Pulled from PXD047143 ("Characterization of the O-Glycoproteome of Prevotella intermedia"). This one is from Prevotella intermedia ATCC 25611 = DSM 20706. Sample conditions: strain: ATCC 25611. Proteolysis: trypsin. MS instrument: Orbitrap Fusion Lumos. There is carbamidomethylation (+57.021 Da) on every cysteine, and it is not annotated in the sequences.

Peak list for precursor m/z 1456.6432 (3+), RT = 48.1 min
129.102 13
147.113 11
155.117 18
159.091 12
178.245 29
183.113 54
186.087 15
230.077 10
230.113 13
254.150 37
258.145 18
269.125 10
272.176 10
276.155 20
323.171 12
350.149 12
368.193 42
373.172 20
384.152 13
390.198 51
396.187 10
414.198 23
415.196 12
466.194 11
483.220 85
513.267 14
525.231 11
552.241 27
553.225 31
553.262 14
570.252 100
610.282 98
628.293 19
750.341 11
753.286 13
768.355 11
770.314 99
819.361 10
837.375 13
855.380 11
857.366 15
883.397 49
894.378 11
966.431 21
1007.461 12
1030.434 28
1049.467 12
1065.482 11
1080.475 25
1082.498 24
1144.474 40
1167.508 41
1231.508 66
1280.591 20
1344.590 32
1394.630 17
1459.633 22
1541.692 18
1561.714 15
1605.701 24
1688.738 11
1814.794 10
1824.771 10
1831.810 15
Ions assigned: no assignments
Interpretation: unidentified
Precursor neutral mass: 4366.908 Da